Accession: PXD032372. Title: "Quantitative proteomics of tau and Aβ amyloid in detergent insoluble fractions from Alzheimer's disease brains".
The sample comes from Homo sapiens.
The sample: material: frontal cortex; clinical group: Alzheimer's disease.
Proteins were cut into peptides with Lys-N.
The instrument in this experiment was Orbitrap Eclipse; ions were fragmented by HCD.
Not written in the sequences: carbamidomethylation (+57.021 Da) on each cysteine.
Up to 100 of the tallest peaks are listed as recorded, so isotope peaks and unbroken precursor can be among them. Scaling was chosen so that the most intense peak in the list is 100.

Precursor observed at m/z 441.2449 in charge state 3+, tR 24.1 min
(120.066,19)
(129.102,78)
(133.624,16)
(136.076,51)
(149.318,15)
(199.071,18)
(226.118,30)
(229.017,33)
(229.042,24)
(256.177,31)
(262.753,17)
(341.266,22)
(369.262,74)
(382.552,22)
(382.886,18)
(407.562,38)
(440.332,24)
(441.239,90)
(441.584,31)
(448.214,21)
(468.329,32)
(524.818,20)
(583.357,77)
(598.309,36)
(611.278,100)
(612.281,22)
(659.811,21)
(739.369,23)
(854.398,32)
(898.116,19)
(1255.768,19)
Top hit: RVIVDKYRDGT - 99%
Molecular formula: C57H96N18O18
Monoisotopic mass: 1320.7150 Da
Mass error: -1.6 ppm
Intensity explained: 49%
Bonds covered: 7 of 10
Precursor neutral mass: 1320.713 Da
Annotation:
y1 120.066
immonium Y 136.076
b2 256.177
a3 341.266
b3 369.262
a4 440.332
y4 448.214
b4 468.329
b5 583.357
y5 611.278
y5 isotope 612.281
y6 739.369
y7 854.398